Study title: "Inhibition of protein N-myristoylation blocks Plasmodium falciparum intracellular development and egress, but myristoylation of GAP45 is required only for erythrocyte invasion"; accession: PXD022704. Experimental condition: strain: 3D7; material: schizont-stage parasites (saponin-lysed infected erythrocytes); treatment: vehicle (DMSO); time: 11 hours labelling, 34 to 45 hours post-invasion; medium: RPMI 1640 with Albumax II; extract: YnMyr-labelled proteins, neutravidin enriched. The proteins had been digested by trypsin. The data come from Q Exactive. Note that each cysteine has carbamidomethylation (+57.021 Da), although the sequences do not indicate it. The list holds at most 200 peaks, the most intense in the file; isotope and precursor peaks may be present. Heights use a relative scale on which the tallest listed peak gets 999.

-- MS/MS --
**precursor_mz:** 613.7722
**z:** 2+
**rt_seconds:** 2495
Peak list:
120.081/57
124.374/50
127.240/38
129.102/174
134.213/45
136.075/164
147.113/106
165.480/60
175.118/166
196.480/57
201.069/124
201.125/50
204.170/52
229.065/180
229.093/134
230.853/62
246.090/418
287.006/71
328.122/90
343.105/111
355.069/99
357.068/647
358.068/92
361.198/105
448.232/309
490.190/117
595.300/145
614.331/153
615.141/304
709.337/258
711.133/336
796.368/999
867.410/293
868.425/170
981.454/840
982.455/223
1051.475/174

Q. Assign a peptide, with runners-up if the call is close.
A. MNNASNFSWR [very high, 99%]

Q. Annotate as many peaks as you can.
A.
120.081	immonium F
175.118	y1
229.065	b2-17
229.093	int NN
246.090	b2
343.105	b3-17
361.198	y2
448.232	y3
595.300	y4
709.337	y5
796.368	y6
867.410	y7
981.454	y8
982.455	y8 13C

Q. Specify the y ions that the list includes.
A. y1, y2, y3, y4, y5, y6, y7 and y8.

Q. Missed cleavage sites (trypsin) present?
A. No, none.

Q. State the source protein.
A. DnaJ protein, putative (PF3D7_1413900, Q8ILV6), residues 267 to 276.